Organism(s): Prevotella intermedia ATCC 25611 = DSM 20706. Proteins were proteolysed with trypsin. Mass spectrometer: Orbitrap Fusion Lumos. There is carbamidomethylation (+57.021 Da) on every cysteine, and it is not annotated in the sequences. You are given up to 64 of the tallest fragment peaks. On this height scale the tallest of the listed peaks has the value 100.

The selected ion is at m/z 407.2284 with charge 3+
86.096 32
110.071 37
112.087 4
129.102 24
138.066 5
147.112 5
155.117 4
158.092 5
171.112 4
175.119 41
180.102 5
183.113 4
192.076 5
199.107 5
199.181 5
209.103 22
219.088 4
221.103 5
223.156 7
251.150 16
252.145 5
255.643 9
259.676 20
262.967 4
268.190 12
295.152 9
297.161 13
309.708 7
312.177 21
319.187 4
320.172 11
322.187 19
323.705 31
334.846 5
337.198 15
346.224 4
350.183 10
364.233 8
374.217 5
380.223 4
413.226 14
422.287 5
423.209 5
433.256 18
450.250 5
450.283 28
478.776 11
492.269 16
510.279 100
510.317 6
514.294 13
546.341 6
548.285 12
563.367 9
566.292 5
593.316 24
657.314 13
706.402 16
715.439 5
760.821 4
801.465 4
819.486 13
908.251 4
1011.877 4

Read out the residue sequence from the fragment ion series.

Precursor m/z 407.2284, charge 3+, neutral mass 1218.663 Da.

Stepping through the y ions from the C-terminus, beginning from water plus a proton (19.018):
y1 175.119: +156.101 = R
y2 312.177: +137.058 = H
y3 413.226: +101.049 = T
y4 510.279: +97.053 = P
y5 657.314: +147.035 = M(+15.99)
Step from the final y ion to the whole peptide (MH+): 562.36 = an unresolved gap

b-ion ladder, read starting at the N-terminus, from a single proton (1.007):
b 337.198: +336.191 = an unresolved gap
b 450.283: +113.085 = L/I
b 563.367: +113.084 = L/I

The steps fix (336.191 Da)LLM[Oxidation]PTHR, where a mass stands for residues that they leave open. Each L may be isoleucine.

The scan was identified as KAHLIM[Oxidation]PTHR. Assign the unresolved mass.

- KAH: calculated 336.191, observed 336.191
Its calculated mass is 1218.666 Da, and the precursor gives 1218.663.

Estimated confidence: firm
Marked peaks:
86.096 → immonium L/I
110.071 → immonium H
112.087 → immonium R-NH3
158.092 → y1-NH3
171.112 → int(PT-CO)
175.119 → y1
183.113 → b2-NH3
199.107 → int(PT)
209.103 → int(AH)
223.156 → int(HL-CO)
251.150 → int(HL)
255.643 → y4++
295.152 → y2-NH3
312.177 → y2
319.187 → b3-H2O
320.172 → b3-NH3
322.187 → int(AHL)
337.198 → b3
364.233 → int(HLI)
413.226 → y3
422.287 → a4
433.256 → b4-NH3
450.283 → b4
492.269 → y4-H2O
510.279 → y4
546.341 → b5-NH3
563.367 → b5
593.316 → y5-CH4SO
657.314 → y5
706.402 → y6-CH4SO
819.486 → y7-CH4SO